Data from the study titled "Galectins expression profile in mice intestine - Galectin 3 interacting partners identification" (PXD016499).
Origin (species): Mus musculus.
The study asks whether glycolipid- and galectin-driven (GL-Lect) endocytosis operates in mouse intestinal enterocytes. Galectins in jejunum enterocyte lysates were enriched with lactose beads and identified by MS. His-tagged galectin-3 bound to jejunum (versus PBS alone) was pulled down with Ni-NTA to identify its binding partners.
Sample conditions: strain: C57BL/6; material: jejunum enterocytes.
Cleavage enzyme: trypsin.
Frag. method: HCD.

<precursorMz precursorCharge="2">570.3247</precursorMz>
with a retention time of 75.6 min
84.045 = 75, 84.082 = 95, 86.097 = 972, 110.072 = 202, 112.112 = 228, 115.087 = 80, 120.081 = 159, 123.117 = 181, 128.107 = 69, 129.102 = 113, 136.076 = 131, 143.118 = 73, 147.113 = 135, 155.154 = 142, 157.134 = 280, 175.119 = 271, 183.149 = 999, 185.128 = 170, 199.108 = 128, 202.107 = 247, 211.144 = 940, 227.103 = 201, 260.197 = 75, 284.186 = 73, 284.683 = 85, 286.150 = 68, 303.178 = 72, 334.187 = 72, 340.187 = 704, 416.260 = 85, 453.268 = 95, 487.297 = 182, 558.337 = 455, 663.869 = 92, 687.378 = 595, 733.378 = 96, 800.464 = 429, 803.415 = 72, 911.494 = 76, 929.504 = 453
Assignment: (+26)-LAELEAALQR
Confidence: 85%
Modifications: an acetaldehyde adduct on the N-terminus
Theoretical neutral mass: 1138.6346 Da
Precursor mass error: +0.2 ppm
Bond coverage: 8 of 9
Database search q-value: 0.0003
Protein's organism: Mus musculus
Measured neutral mass: 1138.635 Da
Residues the ladder does not order: L1-A2
What each peak is:
84.045 = 75 [immonium E-H2O], 84.082 = 95 [none], 86.097 = 972 [immonium L/I], 110.072 = 202 [none], 112.112 = 228 [a(1)], 115.087 = 80 [none], 120.081 = 159 [none], 123.117 = 181 [none], 128.107 = 69 [none], 129.102 = 113 [none], 136.076 = 131 [none], 143.118 = 73 [none], 147.113 = 135 [none], 155.154 = 142 [none], 157.134 = 280 [internal AL-CO], 175.119 = 271 [y(1)], 183.149 = 999 [a(2)], 185.128 = 170 [internal AL], 199.108 = 128 [none], 202.107 = 247 [none], 211.144 = 940 [b(2)], 227.103 = 201 [none], 260.197 = 75 [none], 284.186 = 73 [none], 284.683 = 85 [none], 286.150 = 68 [y(2)-NH3], 303.178 = 72 [y(2)], 334.187 = 72 [none], 340.187 = 704 [b(3)], 416.260 = 85 [y(3)], 453.268 = 95 [b(4)], 487.297 = 182 [y(4)], 558.337 = 455 [y(5)], 663.869 = 92 [none], 687.378 = 595 [y(6)], 733.378 = 96 [none], 800.464 = 429 [y(7)], 803.415 = 72 [none], 911.494 = 76 [y(8)-H2O], 929.504 = 453 [y(8)]